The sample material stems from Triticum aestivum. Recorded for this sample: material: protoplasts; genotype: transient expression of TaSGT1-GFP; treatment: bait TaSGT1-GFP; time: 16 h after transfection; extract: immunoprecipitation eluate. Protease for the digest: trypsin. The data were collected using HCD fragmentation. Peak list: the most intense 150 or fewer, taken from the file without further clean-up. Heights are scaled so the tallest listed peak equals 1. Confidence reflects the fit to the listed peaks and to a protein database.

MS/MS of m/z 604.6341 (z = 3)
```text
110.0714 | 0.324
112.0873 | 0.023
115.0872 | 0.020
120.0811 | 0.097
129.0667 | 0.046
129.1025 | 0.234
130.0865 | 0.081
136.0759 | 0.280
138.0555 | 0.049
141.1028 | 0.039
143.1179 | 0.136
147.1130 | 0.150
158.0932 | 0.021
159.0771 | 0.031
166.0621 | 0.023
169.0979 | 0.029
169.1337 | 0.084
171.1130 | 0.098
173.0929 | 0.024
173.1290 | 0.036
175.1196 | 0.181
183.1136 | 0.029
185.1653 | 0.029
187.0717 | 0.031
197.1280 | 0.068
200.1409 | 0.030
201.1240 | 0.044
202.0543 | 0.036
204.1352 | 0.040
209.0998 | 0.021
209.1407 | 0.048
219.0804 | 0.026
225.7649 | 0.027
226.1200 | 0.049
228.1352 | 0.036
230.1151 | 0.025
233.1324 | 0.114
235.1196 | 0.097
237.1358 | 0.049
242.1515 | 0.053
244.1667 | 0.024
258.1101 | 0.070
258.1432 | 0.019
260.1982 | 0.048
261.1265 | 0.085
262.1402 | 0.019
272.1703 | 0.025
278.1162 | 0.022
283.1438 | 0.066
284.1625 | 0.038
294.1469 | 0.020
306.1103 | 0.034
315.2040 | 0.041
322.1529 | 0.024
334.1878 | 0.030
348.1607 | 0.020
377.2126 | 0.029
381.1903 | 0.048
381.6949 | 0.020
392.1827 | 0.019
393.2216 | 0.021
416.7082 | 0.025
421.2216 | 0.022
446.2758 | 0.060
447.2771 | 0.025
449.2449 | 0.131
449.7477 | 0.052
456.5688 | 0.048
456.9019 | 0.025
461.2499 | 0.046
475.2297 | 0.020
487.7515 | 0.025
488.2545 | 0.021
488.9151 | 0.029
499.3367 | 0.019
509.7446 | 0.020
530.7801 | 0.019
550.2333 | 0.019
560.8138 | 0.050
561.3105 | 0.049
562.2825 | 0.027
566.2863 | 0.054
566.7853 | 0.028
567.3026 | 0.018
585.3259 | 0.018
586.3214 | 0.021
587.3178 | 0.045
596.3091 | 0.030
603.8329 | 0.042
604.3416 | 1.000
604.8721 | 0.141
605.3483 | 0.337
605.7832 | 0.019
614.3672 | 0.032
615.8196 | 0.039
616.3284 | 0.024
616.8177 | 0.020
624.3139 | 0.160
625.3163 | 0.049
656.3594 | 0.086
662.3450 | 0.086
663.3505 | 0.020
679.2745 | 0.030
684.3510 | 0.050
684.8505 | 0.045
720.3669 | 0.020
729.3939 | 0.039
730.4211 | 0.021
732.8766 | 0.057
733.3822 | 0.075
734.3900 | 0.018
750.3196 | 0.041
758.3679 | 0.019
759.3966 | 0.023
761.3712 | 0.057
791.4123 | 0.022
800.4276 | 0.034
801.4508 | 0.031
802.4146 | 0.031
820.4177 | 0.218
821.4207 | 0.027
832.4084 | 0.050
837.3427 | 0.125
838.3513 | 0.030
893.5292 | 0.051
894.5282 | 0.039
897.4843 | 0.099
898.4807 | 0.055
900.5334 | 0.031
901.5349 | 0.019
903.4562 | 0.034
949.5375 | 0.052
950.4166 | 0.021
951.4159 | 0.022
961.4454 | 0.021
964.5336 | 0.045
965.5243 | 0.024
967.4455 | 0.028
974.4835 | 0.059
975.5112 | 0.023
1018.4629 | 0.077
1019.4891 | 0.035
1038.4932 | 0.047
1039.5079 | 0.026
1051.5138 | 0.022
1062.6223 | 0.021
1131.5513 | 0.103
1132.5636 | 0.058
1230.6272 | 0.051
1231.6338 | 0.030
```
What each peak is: 110.07 imm. H, 112.09 imm. R-NH3, 136.08 imm. Y, 158.09 y1-NH3, 175.12 y1, 197.13 b2-CH4SO, 233.13 a2, 258.11 int(GEA), 261.13 b2, 284.16 b3-CH4SO, 322.15 int(SPH), 334.19 int(PHV), 348.16 b3, 381.19 y6²⁺, 381.69 y6²⁺ iso1, 416.71 y7²⁺, 421.22 int(SPHV), 461.25 y4, 488.92 y13³⁺, 509.74 y9²⁺, 566.29 y10²⁺, 566.79 y10²⁺ iso1, 615.82 y11²⁺, 624.31 y5, 625.32 y5 iso1, 684.35 y12²⁺, 684.85 y12²⁺ iso1, 732.88 y13²⁺, 761.37 y6, 832.41 y7, 961.45 y8, 1018.46 y9, 1051.51 b10, 1131.55 y10, 1132.56 y10 iso1, 1230.63 y11, 1231.63 y11 iso1
Peptide call: M[Oxidation]LSPHVLGEAHYNTAR
Conf.: very strong
Other possibilities: -
Mods: oxidation on M1; Chemical formula: C78H122N24O24S; Theoretical neutral mass: 1810.8785 Da; Precursor mass error: +1.1 ppm; Bonds covered: 12 of 15
Likely also present: AVAM[Oxidation]SATDGLTR (2+), giving 171.11 b2, 242.15 b3, 446.28 y4, 662.35 y6, 733.38 y7, 820.42 y8, 1038.49 y10